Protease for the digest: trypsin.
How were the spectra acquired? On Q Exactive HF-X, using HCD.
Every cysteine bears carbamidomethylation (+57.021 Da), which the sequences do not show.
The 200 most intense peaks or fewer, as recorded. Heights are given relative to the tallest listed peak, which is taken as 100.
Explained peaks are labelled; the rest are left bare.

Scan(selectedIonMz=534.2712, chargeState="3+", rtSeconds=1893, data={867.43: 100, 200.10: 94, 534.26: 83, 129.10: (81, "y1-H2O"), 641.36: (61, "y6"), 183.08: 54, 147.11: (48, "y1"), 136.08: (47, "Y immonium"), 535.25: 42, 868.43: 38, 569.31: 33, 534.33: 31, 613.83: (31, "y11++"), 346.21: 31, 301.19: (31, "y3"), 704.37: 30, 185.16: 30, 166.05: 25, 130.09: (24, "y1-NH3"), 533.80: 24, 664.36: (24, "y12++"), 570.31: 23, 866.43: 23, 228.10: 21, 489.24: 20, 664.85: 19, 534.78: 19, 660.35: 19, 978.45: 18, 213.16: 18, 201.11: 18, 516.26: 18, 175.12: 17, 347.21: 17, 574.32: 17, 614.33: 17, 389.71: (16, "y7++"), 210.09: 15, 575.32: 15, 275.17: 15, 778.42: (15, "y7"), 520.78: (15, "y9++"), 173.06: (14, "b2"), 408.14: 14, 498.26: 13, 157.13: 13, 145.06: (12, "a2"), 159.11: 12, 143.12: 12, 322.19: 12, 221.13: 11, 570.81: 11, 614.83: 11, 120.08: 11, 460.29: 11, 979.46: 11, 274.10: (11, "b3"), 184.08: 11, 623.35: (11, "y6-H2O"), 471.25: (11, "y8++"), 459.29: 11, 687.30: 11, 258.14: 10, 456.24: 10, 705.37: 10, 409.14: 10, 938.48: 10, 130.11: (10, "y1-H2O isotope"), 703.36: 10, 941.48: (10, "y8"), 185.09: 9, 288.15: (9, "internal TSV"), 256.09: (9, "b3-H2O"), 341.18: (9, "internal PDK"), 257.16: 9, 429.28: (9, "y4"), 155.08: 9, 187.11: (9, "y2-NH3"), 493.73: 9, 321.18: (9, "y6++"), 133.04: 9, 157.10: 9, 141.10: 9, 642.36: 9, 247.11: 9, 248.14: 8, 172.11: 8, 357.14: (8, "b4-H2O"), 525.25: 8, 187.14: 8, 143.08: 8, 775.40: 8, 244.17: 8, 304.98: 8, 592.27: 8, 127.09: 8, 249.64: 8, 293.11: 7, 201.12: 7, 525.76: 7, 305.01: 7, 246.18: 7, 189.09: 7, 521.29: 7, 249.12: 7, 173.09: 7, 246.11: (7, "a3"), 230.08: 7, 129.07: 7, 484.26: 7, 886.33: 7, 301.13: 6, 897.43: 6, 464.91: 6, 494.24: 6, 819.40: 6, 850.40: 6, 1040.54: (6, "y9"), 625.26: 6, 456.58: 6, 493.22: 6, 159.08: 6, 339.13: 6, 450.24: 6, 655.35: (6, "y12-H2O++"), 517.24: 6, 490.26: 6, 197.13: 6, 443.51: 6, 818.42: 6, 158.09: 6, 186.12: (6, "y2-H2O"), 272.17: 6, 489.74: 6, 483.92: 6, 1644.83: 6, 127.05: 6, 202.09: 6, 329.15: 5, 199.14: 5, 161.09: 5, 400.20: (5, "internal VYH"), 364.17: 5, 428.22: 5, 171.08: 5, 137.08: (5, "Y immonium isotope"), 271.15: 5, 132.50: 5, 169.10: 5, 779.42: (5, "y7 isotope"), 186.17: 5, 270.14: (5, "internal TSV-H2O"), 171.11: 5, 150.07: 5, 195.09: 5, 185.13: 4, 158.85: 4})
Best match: DGTTSVVYHPDKPGK - confident
PTMs: none | Calculated mass: 1599.7893 Da | Measured neutral mass: 1599.792 Da | Stretches of unproven order: D1-G2, S5-V6, P10-D11, P13-G14
Another precursor seems to contribute: AQYEDIAQK [z=2] - b2 200.10, y2 275.17, y3 346.21, y4 459.29, y5 574.32, y6 703.36, y7 866.43